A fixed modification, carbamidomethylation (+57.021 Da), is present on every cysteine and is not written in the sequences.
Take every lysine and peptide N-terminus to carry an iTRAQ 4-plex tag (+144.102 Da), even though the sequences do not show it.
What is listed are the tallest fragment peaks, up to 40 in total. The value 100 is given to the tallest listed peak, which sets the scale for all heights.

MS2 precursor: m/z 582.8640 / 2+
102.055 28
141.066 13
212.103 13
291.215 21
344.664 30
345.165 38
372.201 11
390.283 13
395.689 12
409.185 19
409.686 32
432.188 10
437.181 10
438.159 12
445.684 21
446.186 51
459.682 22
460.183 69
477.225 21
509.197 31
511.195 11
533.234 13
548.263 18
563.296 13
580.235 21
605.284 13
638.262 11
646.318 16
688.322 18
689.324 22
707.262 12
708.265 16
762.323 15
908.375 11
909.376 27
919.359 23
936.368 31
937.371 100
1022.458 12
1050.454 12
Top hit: GFVDLVVK [0.90]
Precursor error: -2.0 ppm
Organism: Mus musculus
Observed mass: 1163.713 Da
Order taken from the database: G1-D4, L5-V6
Fragment matches: 291.22 y1, 563.30 b4, 390.28 y2

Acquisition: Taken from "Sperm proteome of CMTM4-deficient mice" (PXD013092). Species: Mus musculus. Sample conditions: material: sperm; itraq mix: Cmtm4 knockout and wild type. Digested with trypsin. Mass spectrometer: Q Exactive.